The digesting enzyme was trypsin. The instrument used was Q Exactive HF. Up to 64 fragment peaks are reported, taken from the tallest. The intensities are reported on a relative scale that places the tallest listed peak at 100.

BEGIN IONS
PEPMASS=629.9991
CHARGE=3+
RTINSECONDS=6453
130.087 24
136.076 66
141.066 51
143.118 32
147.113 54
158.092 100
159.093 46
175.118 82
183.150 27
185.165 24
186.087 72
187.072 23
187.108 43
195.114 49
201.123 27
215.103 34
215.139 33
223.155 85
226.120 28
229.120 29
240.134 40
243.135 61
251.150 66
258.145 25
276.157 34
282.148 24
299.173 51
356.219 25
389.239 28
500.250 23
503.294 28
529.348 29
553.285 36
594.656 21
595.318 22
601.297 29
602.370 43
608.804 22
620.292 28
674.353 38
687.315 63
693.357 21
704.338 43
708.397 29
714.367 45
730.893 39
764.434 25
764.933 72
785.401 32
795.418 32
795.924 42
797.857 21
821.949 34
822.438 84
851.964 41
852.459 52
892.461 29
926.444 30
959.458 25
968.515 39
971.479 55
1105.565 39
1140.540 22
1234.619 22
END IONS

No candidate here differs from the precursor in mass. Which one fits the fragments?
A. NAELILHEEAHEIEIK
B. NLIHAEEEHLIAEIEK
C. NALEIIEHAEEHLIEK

C, i.e. NALEIIEHAEEHLIEK. Compare the matched b and y ions: 8 for A, 3 for B and 13 for C.

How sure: 0.99
Ions assigned: y1-17 at 130.09, y1 at 147.11, a2 at 158.09, b2 at 186.09, y2-18 at 258.15, y2 at 276.16, b3-17 at 282.15, b3 at 299.17, int(LEI) at 356.22, y3 at 389.24, y9^2+ at 553.29, y10-18^2+ at 608.80, y11^2+ at 674.35, y12^2+ at 730.89, y13^2+ at 795.42, y13^2+ iso1 at 795.92, y14^2+ at 851.96, y14^2+ iso1 at 852.46, y8 at 968.52, y9 at 1105.57, y10 at 1234.62